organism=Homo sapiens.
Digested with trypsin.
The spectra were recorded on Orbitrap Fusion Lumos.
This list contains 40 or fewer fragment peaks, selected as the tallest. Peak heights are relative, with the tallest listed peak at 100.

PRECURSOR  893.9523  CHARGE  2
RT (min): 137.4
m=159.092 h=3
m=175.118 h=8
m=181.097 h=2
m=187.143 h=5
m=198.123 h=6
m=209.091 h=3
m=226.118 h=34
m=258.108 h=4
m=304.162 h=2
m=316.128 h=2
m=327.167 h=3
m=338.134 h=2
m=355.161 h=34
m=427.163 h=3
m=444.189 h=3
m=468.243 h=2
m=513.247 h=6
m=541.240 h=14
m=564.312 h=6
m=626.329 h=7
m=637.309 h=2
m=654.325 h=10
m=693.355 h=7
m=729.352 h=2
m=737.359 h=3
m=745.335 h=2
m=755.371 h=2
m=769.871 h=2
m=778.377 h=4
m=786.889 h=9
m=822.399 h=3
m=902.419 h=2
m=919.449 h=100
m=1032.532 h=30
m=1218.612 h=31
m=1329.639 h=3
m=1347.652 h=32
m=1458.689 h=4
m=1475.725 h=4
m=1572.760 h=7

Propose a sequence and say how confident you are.
1) LTPQEWLPEEFLER (0.99)

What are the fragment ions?
159.092 -> imm(W), 175.118 -> y1, 187.143 -> a2, 198.123 -> int(PQ-CO), 226.118 -> int(PQ), 258.108 -> int(QE), 304.162 -> y2, 316.128 -> int(EW), 327.167 -> int(TPQ), 355.161 -> int(PQE), 444.189 -> int(QEW), 541.240 -> int(PQEW), 564.312 -> y4, 654.325 -> int(PQEWL), 693.355 -> y5, 729.352 -> y11-H2O²⁺, 737.359 -> b6-H2O, 745.335 -> int(PEEFLE), 755.371 -> b6, 778.377 -> y12-NH3²⁺, 786.889 -> y12²⁺, 822.399 -> y6, 902.419 -> y7-NH3, 919.449 -> y7, 1032.532 -> y8, 1218.612 -> y9, 1329.639 -> y10-H2O, 1347.652 -> y10, 1458.689 -> y11-NH3, 1475.725 -> y11, 1572.760 -> y12

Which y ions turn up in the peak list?
y1, y2, y4, y5, y6, y7, y8, y9, y10, y11 and y12.